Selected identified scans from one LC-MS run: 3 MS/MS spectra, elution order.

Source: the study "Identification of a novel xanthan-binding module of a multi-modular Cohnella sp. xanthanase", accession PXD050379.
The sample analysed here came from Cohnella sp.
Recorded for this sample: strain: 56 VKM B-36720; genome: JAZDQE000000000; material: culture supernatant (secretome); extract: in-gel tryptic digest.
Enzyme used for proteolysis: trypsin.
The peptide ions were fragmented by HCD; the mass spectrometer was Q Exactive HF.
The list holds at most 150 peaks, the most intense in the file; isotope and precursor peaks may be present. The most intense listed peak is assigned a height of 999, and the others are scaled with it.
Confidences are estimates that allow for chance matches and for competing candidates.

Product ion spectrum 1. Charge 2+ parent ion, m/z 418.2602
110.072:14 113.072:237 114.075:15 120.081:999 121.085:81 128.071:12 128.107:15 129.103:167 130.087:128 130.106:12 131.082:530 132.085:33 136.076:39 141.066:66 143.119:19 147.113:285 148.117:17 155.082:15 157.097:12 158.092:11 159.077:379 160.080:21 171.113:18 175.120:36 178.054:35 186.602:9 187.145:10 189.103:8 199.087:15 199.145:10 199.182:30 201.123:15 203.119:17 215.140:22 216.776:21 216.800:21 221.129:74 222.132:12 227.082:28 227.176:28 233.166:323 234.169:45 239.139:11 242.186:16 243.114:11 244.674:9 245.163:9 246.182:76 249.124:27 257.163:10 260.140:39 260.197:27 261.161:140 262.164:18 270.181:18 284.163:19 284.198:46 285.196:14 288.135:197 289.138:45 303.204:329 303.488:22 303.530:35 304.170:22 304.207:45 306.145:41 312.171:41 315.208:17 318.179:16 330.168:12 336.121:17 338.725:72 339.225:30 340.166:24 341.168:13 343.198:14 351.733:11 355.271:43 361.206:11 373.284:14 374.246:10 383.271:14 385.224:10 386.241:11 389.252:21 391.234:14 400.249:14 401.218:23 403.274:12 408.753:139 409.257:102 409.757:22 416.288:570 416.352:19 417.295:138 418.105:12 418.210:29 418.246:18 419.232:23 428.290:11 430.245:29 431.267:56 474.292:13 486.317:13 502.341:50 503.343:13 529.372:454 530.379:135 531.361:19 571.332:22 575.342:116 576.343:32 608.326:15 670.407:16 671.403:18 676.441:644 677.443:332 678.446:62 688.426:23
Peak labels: y1 +K (147.113); y2 +V (246.182); y3 +G (303.204); y4 +L (416.288); y5 +L (529.372); y6 +F (676.441); y6 2+ (338.725); y7 2+ +T (389.252); b2 +GT (159.077); b3 +F (306.145); y1-H2O (129.103); y1-NH3 (130.087); b2-H2O (141.066); b3-H2O (288.135); b4-H2O (401.218); a2 (131.082); parent-H2O 2+ (408.753); int. LG-CO (143.119); int. GV (157.097); int. LG (171.113); int. LL-CO (199.182); int. TF-CO (221.129); int. LL (227.176); int. FL-CO (233.166); int. TF (249.124); int. FL (261.161); int. LGV (270.181); int. LLG (284.198); int. FLL (374.246); int. FLLG (431.267); imm. F (120.081); imm. F isotope (121.085); y1-H2O isotope (130.106); a2 isotope (132.085); y1 isotope (148.117); b2 isotope (160.080); int. TF-CO isotope (222.132); int. FL-CO isotope (234.169); int. FL isotope (262.164); b3-H2O isotope (289.138); y6 2+ isotope (339.225); parent-H2O 2+ isotope (409.257); parent-H2O 2+ 2nd isotope (409.757); y4 isotope (417.295); y5 isotope (530.379); y6 isotope (677.443); y6 2nd isotope (678.446)
Sequences that fit: {"GTFLLGVK selected as M+1": 0.99}

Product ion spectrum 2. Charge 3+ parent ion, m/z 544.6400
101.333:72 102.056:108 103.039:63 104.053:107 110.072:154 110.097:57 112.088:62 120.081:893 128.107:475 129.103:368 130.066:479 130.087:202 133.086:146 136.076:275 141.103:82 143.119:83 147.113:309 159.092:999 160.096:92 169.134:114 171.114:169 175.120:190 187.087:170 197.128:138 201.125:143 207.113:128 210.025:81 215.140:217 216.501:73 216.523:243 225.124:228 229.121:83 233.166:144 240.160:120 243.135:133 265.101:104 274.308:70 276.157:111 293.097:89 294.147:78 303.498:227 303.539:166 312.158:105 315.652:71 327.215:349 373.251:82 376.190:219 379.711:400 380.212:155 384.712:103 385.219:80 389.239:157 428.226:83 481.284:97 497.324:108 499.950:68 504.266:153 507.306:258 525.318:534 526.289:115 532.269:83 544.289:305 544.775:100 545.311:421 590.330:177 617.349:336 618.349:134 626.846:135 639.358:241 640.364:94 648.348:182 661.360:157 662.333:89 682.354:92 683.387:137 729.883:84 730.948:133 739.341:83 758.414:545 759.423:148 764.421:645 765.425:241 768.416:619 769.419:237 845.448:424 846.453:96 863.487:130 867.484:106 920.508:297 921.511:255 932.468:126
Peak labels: y1 +K (147.113); y2 +E (276.157); y3 +L (389.239); y4 +D (504.266); y5 +L (617.349); y6 +F (764.421); y7 +V (863.487); y8 +G (920.508); b3 +RAV (327.215); b5 +PT (525.318); b7 +WG (768.416); b7 2+ (384.712); b8 +V (867.484); y1-H2O (129.103); y1-NH3 (130.087); y2-NH3 2+ (130.066); b5-H2O (507.306); a5 (497.324); int. AV-CO (143.119); int. VP-CO (169.134); int. AV (171.114); int. VP (197.128); int. LD-CO (201.125); int. LE-CO (215.140); int. LE-H2O (225.124); int. LD (229.121); int. LE (243.135); int. FLD (376.190); imm. E (102.056); imm. R-NH3 (112.088); imm. F (120.081); imm. W (159.092); imm. W isotope (160.096); y5 isotope (618.349); y6 isotope (765.425); b7 isotope (769.419); y8 isotope (921.511)
Sequences that fit: {"RAVPTWGVFLDLEK selected as M+1": 0.99}

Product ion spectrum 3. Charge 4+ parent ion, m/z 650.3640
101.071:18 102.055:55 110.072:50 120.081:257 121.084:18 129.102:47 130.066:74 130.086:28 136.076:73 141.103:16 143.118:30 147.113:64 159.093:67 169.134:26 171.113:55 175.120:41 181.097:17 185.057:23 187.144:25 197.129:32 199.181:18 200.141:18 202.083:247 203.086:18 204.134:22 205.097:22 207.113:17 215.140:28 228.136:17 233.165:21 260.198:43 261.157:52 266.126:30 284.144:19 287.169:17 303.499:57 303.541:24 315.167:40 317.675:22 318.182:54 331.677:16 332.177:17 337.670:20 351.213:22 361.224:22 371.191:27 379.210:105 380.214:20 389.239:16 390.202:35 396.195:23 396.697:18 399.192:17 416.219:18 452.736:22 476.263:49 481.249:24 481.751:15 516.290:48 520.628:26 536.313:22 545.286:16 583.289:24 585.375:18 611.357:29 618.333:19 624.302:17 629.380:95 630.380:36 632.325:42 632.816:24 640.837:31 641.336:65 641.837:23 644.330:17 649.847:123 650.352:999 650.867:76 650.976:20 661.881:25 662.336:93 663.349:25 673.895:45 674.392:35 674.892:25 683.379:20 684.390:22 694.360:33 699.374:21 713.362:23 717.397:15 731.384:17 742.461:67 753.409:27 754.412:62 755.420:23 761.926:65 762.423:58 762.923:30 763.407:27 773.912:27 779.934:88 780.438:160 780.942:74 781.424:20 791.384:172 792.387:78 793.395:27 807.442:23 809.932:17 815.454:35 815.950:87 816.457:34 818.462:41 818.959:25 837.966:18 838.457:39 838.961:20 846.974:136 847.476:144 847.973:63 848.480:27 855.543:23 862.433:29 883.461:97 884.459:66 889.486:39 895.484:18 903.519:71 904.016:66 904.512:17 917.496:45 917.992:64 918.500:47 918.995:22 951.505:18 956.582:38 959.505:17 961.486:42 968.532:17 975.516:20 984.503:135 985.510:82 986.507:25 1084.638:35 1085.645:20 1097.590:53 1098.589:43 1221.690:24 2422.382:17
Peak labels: y1 +R (175.120); y4 +NNL (516.290); y5 +L (629.380); y6 +I (742.461); y7 +L (855.543); y8 +T (956.582); y9 +Q (1084.638); y10 +H (1221.690); y10 2+ (611.357); y11 2+ +T (661.881); y13 2+ +AE (761.926); y14 2+ +L (818.462); y15 2+ +G (846.974); y16 2+ +L (903.519); b3 +HAG (266.126); b4 +L (379.210); b5 +P (476.263); b6 +W (662.336); b6 2+ (331.677); b7 +E (791.384); b7 2+ (396.195); b8 2+ +L (452.736); b9 +G (961.486); b9 2+ (481.249); y12-H2O 2+ (717.397); y13-NH3 2+ (753.409); y15-H2O 2+ (837.966); y15-NH3 2+ (838.457); b6-H2O (644.330); b16-H2O 2+ (862.433); b18-H2O 2+ (975.516); a4 (351.213); int. GLAE (371.191); int. PWELG (583.289); imm. Q (101.071); imm. E (102.055); imm. H (110.072); imm. W (159.093); b6 2+ isotope (332.177); b4 isotope (380.214); b7 2+ isotope (396.697); b9 2+ isotope (481.751); y5 isotope (630.380); y13 2+ isotope (762.423); y13 2+ 2nd isotope (762.923); b7 isotope (792.387); b7 2nd isotope (793.395); y14 2+ isotope (818.959); y15-NH3 2+ isotope (838.961); y15 2+ isotope (847.476); y15 2+ 2nd isotope (847.973); y15 2+ 3rd isotope (848.480); y16 2+ isotope (904.016); y16 2+ 2nd isotope (904.512); y9 isotope (1085.645)
Sequences that fit: {"HAGLPWELGLAETHQTLILNNLR selected as M+2": 0.99}